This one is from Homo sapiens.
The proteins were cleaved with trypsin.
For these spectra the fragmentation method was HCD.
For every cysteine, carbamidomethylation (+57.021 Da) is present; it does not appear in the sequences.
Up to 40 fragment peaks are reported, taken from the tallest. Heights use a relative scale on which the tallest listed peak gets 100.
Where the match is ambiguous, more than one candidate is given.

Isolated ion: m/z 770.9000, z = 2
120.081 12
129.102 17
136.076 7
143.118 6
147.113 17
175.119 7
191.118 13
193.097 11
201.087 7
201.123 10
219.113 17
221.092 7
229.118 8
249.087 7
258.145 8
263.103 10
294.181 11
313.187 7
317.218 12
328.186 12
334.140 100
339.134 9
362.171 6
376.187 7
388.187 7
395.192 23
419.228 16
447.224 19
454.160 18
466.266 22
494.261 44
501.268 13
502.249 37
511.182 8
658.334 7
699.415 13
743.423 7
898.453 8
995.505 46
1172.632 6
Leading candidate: AFDLVPPEAVPEQ[Deamidated]K
Reliability: 0.99
PTMs: deamidation on Q13; Formula: C71H109N15O23; Precursor error: +2.2 ppm; Bond coverage: 7 of 13; From protein: Phosphopentomutase (PGM2, Q96G03)
Identified fragments:
147.113 → y1
502.249 → y4
898.453 → y8
995.505 → y9
219.113 → b2
334.140 → b3
447.224 → b4
129.102 → y1-H2O
258.145 → y2-H2O
191.118 → a2
419.228 → a4
201.087 → int(EA)
201.123 → int(DL-CO)
229.118 → int(DL)
263.103 → int(FD)
294.181 → int(VPP)
328.186 → int(DLV)
376.187 → int(FDL)
395.192 → int(PPEA)
494.261 → int(PPEAV)
120.081 → imm F